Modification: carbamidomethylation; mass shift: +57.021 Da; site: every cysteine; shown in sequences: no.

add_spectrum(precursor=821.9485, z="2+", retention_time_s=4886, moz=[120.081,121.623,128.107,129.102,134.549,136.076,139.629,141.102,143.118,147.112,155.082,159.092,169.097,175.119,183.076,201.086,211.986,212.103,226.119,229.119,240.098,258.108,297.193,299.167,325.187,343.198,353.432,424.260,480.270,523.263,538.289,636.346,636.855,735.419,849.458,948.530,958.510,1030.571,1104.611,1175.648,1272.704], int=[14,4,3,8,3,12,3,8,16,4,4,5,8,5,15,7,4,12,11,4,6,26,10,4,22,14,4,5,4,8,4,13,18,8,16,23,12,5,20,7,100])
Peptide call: EAGIPAGVVNVISGFGR
Confidence: confident
Chemical formula: C73H119N21O22; Theoretical neutral mass: 1641.8839 Da; Error: -0.9 ppm; Intensity explained: 70%; Bonds covered: 11 of 16; Neutral mass: 1641.882 Da
Labelled peaks: immonium F = 120.081; internal PA-CO = 141.102; internal PA = 169.097; y_1 = 175.119; b_2-H2O = 183.076; b_2 = 201.086; internal PAG = 226.119; b_3-H2O = 240.098; b_3 = 258.108; internal PAGV = 325.187; y_5 = 523.263; y_6 = 636.346; y_13++ = 636.855; y_7 = 735.419; y_8 = 849.458; y_9 = 948.530; y_10-NH3 = 1030.571; y_11 = 1104.611; y_12 = 1175.648; y_13 = 1272.704

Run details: The sample was prepared from Aspergillus brasiliensis CBS 101740. The protein sample was treated with trypsin for digestion. Acquisition instrument: Q Exactive HF.